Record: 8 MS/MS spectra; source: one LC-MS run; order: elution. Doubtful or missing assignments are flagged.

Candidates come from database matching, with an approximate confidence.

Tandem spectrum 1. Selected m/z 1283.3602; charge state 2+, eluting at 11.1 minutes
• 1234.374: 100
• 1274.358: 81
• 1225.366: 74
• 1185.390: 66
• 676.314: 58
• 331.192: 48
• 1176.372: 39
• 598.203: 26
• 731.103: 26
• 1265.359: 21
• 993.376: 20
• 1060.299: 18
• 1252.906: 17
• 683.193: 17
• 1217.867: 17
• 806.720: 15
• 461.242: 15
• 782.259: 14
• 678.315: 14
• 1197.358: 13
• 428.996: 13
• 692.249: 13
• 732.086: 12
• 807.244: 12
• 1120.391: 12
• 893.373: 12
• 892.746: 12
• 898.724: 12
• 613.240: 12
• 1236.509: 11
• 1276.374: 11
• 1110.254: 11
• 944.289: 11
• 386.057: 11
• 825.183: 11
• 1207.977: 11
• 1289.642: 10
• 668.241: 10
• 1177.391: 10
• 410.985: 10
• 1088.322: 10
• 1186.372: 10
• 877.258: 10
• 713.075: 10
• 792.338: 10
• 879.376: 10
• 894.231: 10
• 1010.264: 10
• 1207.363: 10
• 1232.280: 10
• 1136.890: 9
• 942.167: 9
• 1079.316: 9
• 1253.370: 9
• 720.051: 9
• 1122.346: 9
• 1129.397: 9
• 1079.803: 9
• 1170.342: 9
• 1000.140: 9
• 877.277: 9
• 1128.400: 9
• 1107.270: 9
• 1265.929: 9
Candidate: ESEHDS(+79.97)DESS(+79.97)DDDS(+79.97)DSEEPSK (confidence 0.15); ESEHDS(+79.97)DES(+79.97)S(+79.97)DDDSDSEEPSK (confidence 0.15); ESEHDS(+79.97)DES(+79.97)SDDDS(+79.97)DSEEPSK (confidence 0.10); ESEHDSDES(+79.97)S(+79.97)DDDS(+79.97)DSEEPSK (confidence 0.05)
Localization is not certain.
Peak labels (best match): 1234.374 -> p-H3PO4++, 1274.358 -> p-H2O++, 676.314 -> y6, 331.192 -> y3, 598.203 -> b5, 782.259 -> b7-H3PO4, 892.746 -> y15-NH3++

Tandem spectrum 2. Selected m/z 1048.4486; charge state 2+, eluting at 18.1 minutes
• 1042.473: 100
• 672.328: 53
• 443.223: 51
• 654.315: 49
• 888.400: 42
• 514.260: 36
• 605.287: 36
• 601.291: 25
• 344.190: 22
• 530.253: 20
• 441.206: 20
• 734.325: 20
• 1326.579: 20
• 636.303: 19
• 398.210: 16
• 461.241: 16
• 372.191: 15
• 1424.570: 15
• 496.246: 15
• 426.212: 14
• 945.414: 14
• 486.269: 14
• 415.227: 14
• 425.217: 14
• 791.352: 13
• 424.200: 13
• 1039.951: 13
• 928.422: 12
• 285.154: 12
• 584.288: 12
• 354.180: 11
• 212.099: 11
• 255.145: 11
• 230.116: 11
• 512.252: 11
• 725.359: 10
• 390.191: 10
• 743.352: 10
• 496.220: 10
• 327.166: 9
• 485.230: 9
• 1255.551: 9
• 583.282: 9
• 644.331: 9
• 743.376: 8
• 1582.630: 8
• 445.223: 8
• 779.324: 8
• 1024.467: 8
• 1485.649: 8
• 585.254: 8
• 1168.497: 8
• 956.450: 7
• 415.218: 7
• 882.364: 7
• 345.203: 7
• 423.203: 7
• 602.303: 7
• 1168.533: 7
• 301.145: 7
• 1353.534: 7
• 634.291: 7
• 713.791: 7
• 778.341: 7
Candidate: AASAAAASAASGS(+79.97)PGPGEGSAGGEK (confidence 0.75); AASAAAASAAS(+79.97)GSPGPGEGSAGGEK (confidence 0.20)
Localization is not certain.
Source protein: Transcription intermediary factor 1-beta (TRIM28, Q13263)
Residues: 7-31
Species: Homo sapiens
Peak labels (best match): 1042.473 -> y12, 672.328 -> b9, 443.223 -> b6, 654.315 -> b9-H2O, 888.400 -> y10, 514.260 -> b7, 605.287 -> y7, 601.291 -> b8, 344.190 -> a5, 530.253 -> y6-H2O, 734.325 -> y8, 1326.579 -> y16-H3PO4, 461.241 -> y5, 372.191 -> b5, 1424.570 -> y16, 496.246 -> b7-H2O, 945.414 -> y11, 415.227 -> a6, 425.217 -> b6-H2O, 791.352 -> y9, 1039.951 -> p-NH3++, 928.422 -> y23-H3PO4++, 285.154 -> int(AAAA), 354.180 -> b5-H2O, 212.099 -> b3-H2O, 230.116 -> b3, 725.359 -> b10-H2O, 390.191 -> y4, 1255.551 -> y15-H3PO4, 583.282 -> b8-H2O, 644.331 -> a9, 743.376 -> b10, 1582.630 -> y18, 1024.467 -> y12-H2O, 956.450 -> b13-H3PO4, 1168.533 -> y14-H3PO4, 301.145 -> b4, 1353.534 -> y15, 778.341 -> y19-H3PO4++

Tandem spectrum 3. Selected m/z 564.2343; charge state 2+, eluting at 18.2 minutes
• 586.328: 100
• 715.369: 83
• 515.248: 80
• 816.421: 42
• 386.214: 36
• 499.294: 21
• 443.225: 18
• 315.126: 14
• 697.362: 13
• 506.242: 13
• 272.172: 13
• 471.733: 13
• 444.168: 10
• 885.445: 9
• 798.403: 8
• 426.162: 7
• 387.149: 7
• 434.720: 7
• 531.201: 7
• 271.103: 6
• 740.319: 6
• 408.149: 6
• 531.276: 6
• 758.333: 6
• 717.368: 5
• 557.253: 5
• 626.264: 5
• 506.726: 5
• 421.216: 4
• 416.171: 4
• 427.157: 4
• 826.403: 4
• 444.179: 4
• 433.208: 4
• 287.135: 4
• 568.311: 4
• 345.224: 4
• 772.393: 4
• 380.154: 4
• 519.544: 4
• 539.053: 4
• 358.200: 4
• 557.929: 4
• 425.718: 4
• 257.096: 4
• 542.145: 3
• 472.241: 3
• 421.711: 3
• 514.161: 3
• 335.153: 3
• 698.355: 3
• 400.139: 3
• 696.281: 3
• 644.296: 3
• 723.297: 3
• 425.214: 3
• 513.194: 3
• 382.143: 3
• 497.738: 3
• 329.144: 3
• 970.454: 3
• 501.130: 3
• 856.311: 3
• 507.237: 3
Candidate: SGS(+79.97)TESLNPR (confidence 0.98)
PTMs: phosphorylation on S3
Elemental formula: C41H71N14O21P
Backbone bonds with an ion: 6 of 9
Source protein: Conserved oligomeric Golgi complex subunit 3 (COG3, Q96JB2)
Residues: 531-540
Species: Homo sapiens
Peak labels: 586.328 -> y5, 715.369 -> y6, 515.248 -> p-H3PO4++, 816.421 -> y7, 386.214 -> y3, 499.294 -> y4, 443.225 -> y8-H3PO4++, 315.126 -> b4-H3PO4, 697.362 -> y6-H2O, 272.172 -> y2, 471.733 -> y9-H3PO4++, 444.168 -> b5-H3PO4, 885.445 -> y8-H3PO4, 798.403 -> y7-H2O, 531.201 -> b6-H3PO4, 758.333 -> b8-H3PO4, 568.311 -> y5-H2O, 542.145 -> b5, 698.355 -> y6-NH3, 644.296 -> b7-H3PO4, 856.311 -> b8

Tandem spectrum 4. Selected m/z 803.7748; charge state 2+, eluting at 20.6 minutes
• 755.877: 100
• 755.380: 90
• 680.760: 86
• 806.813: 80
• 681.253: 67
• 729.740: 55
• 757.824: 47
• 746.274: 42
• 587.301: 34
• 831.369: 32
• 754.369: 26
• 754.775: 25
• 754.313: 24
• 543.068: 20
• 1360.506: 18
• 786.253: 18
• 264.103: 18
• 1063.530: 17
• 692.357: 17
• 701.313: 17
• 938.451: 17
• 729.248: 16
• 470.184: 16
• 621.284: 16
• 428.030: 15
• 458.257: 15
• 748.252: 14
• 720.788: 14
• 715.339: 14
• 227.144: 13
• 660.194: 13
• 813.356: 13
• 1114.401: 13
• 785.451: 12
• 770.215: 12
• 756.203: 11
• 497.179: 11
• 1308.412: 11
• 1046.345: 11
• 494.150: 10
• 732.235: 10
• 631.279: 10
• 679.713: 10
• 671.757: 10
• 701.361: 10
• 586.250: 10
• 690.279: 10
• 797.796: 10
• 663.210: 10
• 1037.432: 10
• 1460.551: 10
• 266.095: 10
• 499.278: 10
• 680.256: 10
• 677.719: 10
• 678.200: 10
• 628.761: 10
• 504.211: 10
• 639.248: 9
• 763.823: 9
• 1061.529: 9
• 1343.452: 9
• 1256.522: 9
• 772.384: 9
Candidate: SLKEEDES(+79.97)DDDNM (confidence 0.85)
PTMs: phosphorylation on S8
Elemental formula: C58H92N15O34PS
Backbone bonds with an ion: 6 of 12
Source protein: Proteasome subunit alpha type-3 (PSMA3, P25788)
Residues: 243-255
Species: Homo sapiens
Peak labels: 587.301 -> b5, 831.369 -> b7, 754.775 -> p-H3PO4++, 264.103 -> y2, 729.248 -> b12++, 458.257 -> b4, 813.356 -> b7-H2O, 494.150 -> y4, 680.256 -> b12-H3PO4++, 678.200 -> y6-H3PO4, 1343.452 -> b11

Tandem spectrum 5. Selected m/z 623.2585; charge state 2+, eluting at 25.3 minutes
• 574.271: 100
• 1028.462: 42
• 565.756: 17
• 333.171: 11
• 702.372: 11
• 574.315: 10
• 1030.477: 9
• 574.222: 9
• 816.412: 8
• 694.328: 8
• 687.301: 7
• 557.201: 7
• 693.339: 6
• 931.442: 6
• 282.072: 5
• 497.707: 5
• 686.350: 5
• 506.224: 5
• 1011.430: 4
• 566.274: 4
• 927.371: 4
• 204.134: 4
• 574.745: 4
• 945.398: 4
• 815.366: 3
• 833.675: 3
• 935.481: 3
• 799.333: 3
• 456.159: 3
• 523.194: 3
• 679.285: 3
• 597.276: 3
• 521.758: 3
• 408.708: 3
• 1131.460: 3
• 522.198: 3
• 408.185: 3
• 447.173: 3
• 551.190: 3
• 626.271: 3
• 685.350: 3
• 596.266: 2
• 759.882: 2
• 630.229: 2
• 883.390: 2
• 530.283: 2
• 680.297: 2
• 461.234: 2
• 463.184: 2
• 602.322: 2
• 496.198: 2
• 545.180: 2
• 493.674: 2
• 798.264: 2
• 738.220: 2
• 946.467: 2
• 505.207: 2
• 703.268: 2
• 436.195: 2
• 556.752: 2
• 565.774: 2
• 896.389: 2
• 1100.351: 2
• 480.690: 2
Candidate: FS(+79.97)DNQLQEGK (confidence 0.99)
PTMs: phosphorylation on S2
Elemental formula: C49H77N14O22P
Backbone bonds with an ion: 7 of 9
Source protein: Transgelin-2 (TAGLN2, P37802)
Residues: 162-171
Species: Homo sapiens
Peak labels: 574.271 -> p-H3PO4++, 333.171 -> y3, 702.372 -> y6, 574.315 -> y5, 574.222 -> b5-H3PO4, 816.412 -> y7, 687.301 -> b6-H3PO4, 931.442 -> y8, 204.134 -> y2, 815.366 -> b7-H3PO4, 408.708 -> y7++, 685.350 -> y6-NH3, 461.234 -> y4

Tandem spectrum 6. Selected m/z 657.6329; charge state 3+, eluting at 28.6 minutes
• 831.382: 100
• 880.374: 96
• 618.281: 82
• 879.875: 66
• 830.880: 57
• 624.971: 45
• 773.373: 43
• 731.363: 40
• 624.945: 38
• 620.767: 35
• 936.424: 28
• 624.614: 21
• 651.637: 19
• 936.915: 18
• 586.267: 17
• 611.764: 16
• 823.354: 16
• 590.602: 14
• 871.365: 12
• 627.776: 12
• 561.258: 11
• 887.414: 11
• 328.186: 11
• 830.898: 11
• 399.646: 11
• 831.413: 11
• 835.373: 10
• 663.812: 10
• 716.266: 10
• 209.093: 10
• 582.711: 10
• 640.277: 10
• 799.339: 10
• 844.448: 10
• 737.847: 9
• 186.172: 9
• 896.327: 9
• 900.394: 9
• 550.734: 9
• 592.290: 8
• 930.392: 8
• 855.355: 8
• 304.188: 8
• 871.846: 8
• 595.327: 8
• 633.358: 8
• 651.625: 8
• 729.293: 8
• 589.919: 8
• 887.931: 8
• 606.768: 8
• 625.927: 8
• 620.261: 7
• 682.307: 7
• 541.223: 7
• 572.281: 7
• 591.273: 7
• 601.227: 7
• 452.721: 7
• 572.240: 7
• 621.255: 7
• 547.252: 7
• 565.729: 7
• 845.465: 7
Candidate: VLDAS(+79.97)GHHETLIGEEQR (confidence 0.70); VLDASGHHET(+79.97)LIGEEQR (confidence 0.25)
Localization is not certain.
Source protein: KICSTOR complex protein ITFG2 (ITFG2, Q969R8)
Residues: 100-116
Species: Homo sapiens
Peak labels (best match): 831.382 -> y15-H3PO4++ iso1, 880.374 -> y15++ iso1, 618.281 -> y5, 879.875 -> y15++, 830.880 -> y15-H3PO4++, 624.971 -> p-H3PO4+++, 773.373 -> y14-H3PO4++, 731.363 -> y6, 624.945 -> y16+++ iso1, 620.767 -> b11++, 936.424 -> y16++, 624.614 -> y16+++, 651.637 -> p-H2O+++, 611.764 -> b11-H2O++, 871.365 -> y15-NH3++, 561.258 -> y4, 887.414 -> y16-H3PO4++, 328.186 -> b3, 844.448 -> y7, 737.847 -> y13-H3PO4++

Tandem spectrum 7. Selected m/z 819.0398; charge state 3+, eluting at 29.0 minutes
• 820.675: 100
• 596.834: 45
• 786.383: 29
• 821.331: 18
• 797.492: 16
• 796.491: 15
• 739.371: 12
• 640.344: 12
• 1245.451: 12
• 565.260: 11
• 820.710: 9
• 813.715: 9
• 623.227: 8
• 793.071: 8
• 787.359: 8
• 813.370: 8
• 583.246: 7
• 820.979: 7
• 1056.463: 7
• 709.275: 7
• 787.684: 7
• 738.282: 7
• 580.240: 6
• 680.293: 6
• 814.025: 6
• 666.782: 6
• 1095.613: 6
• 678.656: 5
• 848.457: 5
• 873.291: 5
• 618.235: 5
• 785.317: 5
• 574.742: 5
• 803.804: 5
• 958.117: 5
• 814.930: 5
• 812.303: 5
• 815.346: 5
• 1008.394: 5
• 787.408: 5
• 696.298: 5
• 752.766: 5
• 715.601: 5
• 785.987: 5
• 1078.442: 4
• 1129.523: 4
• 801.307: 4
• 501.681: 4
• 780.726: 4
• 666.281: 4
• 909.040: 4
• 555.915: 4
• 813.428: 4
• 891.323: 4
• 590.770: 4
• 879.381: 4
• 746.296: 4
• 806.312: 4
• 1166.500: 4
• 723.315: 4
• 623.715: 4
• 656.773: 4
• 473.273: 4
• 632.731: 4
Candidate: S(+79.97)SPESQHGGTQSPGGGQPLLQPTK (confidence 0.30); SS(+79.97)PESQHGGTQSPGGGQPLLQPTK (confidence 0.25); SSPES(+79.97)QHGGTQSPGGGQPLLQPTK (confidence 0.10); SSPESQHGGT(+79.97)QSPGGGQPLLQPTK (confidence 0.05)
Localization is not certain.
Peak labels (best match): 596.834 -> y12++, 786.383 -> p-H3PO4+++, 821.331 -> b17-H2O++, 797.492 -> y7 iso1, 796.491 -> y7, 640.344 -> y13++, 1245.451 -> b12-H2O, 623.227 -> b12-H2O++, 813.370 -> p-NH3+++, 583.246 -> b12-H3PO4++, 709.275 -> b14++, 1095.613 -> y11, 873.291 -> b8-NH3, 1078.442 -> b11-H3PO4, 623.715 -> b12-NH3++, 473.273 -> y4

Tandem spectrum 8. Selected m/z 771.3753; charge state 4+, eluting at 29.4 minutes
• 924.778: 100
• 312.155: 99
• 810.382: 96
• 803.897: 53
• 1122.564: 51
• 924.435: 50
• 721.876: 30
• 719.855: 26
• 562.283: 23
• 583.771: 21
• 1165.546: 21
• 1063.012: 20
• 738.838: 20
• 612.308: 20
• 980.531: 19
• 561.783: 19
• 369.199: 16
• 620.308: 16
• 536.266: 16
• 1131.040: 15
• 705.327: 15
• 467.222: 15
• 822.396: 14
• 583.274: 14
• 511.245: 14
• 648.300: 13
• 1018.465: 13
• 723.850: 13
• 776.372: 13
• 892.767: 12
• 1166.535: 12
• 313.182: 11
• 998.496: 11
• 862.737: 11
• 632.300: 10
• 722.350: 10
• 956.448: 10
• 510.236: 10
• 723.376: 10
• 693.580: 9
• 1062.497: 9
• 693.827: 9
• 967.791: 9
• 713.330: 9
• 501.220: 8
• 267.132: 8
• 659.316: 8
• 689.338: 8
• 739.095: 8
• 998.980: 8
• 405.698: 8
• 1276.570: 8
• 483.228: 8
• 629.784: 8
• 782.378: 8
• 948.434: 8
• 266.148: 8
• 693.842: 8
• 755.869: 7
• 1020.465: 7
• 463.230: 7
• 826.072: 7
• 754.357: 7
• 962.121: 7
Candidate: S(-18.01)LEPAENVHGAGGGAFPASQTPSKPASADGHR (confidence 0.30); SLE(-18.01)PAENVHGAGGGAFPASQTPSKPASADGHR (confidence 0.05)
Localization is not certain.
Peak labels (best match): 312.155 -> b3, 810.382 -> y8, 803.897 -> y16++, 1122.564 -> y11, 924.435 -> b30+++, 719.855 -> y14++, 562.283 -> y11++ iso1, 738.838 -> b16++, 612.308 -> y12++, 561.783 -> y11++, 369.199 -> y3, 536.266 -> y16+++, 1131.040 -> y24++, 705.327 -> b7-H2O, 822.396 -> b8, 693.580 -> y29++++, 1062.497 -> y23++, 693.827 -> y29++++ iso1, 713.330 -> y7, 405.698 -> y8++, 629.784 -> b14++, 1020.465 -> b22-H2O++, 754.357 -> y24+++

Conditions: The sample is from Homo sapiens. The proteins had been digested by trypsin. The mass spectrometer was autoflex.